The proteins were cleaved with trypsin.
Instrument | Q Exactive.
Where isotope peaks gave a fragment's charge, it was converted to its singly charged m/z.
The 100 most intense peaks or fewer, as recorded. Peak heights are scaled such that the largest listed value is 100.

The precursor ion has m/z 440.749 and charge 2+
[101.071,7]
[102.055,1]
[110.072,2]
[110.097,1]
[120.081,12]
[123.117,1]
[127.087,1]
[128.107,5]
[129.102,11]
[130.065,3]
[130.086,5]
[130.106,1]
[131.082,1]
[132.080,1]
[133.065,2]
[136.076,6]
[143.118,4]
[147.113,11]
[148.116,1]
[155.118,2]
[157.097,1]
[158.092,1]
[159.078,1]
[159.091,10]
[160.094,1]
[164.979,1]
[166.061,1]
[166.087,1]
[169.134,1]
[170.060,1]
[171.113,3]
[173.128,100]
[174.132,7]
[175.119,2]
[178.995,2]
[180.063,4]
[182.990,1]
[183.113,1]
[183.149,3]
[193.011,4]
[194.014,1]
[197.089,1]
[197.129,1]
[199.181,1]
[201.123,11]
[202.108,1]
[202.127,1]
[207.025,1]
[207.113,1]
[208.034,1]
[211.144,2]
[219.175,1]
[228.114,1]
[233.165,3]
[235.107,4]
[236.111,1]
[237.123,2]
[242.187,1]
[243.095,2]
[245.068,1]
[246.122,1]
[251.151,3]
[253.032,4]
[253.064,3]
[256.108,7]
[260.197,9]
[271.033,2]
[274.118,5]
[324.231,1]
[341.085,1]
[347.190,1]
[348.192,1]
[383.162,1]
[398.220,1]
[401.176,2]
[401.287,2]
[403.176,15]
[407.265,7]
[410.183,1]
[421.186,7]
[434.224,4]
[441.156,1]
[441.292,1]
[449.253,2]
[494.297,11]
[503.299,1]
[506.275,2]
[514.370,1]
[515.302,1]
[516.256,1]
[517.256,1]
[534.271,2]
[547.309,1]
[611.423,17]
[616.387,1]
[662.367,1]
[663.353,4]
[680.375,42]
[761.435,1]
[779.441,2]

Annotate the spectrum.
y1 = 147.113, y2 = 260.197, y3 = 407.265, y4 = 494.297, y5 = 680.375, y6 = 779.441, b2 = 201.123, y1-H2O = 129.102, y1-NH3 = 130.086, y2-H2O = 242.187, y5-H2O = 662.367, y5-NH3 = 663.353, y6-H2O = 761.435, b2-H2O = 183.113, a2 = 173.128, internal SF-CO = 207.113, internal SF = 235.107, internal WS-CO = 246.122, internal WS-H2O = 256.108, internal WS = 274.118, internal SFL = 348.192, internal WSF-H2O = 403.176, internal WSF = 421.186, internal WSFL = 534.271, imm(F) = 120.081, imm(W) = 159.091, y1-H2O 13C = 130.106, y1 13C = 148.116, imm(W) 13C = 160.094, a2 13C = 174.132, b2 13C = 202.127, internal SF 13C = 236.111

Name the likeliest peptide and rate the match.
TVWSFLK
Est. probability: 99%

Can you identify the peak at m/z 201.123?
m/z 201.123 is identified as b2, representing the first 2 residues (TV), charge 1+.